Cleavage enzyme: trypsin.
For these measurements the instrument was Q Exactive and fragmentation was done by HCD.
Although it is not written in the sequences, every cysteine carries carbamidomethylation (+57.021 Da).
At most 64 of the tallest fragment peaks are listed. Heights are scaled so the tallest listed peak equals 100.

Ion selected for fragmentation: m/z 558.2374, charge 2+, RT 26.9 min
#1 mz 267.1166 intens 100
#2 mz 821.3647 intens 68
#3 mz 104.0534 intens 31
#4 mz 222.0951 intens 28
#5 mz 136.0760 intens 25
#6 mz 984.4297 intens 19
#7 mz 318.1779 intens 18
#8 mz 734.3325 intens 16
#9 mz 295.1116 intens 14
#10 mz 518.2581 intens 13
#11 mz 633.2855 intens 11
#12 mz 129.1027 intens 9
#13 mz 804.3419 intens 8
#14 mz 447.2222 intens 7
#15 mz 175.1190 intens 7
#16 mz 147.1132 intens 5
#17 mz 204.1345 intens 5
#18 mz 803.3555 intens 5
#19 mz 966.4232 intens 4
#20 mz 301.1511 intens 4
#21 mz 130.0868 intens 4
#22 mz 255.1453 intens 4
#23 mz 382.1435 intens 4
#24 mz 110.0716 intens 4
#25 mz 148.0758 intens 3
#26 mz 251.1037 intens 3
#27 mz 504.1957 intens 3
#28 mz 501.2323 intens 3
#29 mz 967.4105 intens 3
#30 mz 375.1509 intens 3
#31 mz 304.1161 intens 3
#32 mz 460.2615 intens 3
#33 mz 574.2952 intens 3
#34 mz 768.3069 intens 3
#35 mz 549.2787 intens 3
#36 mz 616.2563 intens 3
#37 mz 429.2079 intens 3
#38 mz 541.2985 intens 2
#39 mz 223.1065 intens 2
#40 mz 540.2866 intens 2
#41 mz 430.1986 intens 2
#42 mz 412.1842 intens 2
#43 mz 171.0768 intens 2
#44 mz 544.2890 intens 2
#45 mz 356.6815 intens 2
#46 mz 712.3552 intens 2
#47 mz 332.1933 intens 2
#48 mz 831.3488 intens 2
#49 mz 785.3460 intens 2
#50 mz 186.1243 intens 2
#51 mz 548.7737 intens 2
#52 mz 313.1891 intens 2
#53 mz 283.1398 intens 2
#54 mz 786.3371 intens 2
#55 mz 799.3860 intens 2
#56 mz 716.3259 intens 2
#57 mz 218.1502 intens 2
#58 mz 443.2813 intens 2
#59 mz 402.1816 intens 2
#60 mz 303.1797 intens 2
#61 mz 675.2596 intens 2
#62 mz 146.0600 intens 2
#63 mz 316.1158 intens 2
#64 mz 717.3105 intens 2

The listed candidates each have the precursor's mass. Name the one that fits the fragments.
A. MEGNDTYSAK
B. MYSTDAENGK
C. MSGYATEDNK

B = MYSTDAENGK. Counting the matched b and y ions gives 3 for A, 11 for B and 2 for C.

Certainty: secure
Fragment assignments: 104.0534: Imm-M, 129.1027: y1-H2O, 130.0868: y1-NH3, 136.0760: Imm-Y, 147.1132: y1, 186.1243: y2-H2O, 204.1345: y2, 223.1065: int. YS-CO, 251.1037: int. YS, 267.1166: a2, 295.1116: b2, 301.1511: y3-NH3, 304.1161: int. STD, 316.1158: int. DAE, 318.1779: y3, 375.1509: int. STDA, 382.1435: b3, 402.1816: y8-H2O^2, 429.2079: y4-H2O, 430.1986: y4-NH3, 447.2222: y4, 501.2323: y5-NH3, 518.2581: y5, 616.2563: y6-NH3, 633.2855: y6, 716.3259: y7-H2O, 717.3105: y7-NH3, 734.3325: y7, 803.3555: y8-H2O, 804.3419: y8-NH3, 821.3647: y8, 966.4232: y9-H2O, 967.4105: y9-NH3, 984.4297: y9